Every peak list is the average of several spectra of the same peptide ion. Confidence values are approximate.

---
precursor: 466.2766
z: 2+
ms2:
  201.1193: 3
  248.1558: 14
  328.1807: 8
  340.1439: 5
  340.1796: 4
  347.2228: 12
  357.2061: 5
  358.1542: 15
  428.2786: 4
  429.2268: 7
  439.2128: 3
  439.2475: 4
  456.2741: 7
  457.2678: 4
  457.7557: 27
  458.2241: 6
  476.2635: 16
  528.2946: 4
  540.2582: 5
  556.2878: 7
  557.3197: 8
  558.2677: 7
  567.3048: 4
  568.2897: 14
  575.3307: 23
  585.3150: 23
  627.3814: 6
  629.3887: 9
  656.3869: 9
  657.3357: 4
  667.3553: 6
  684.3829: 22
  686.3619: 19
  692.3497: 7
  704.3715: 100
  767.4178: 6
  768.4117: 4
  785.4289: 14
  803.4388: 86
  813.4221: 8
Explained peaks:
* 248.1558 = y2 +TK
* 347.2228 = y3 +V
* 476.2635 = y4 +E
* 575.3307 = y5 +V
* 704.3715 = y6 +E
* 803.4388 = y7 +V
* 357.2061 = b3 +KVE
* 456.2741 = b4 +V
* 585.3150 = b5 +E
* 684.3829 = b6 +V
* 785.4289 = b7 +T
* 557.3197 = y5-H2O
* 686.3619 = y6-H2O
* 340.1796 = b3-NH3
* 439.2475 = b4-NH3
* 567.3048 = b5-H2O
* 568.2897 = b5-NH3
* 667.3553 = b6-NH3
* 767.4178 = b7-H2O
* 428.2786 = a4
* 656.3869 = a6
* 457.2678 = parent-H2O++
* 457.7557 = parent-NH3++
* 201.1193 = internal VT
* 328.1807 = internal VEV
* 340.1439 = internal EVE-H2O
* 358.1542 = internal EVE
* 429.2268 = internal VEVT
* 768.4117 = b7-H2O 13C
Plausible peptides:
  KVEVEVTK [99%]
Monoisotopic mass: 930.5386 Da
Cleavages seen: 7 of 7

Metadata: The sample was sourced from Zea mays. Dissociation method: CID.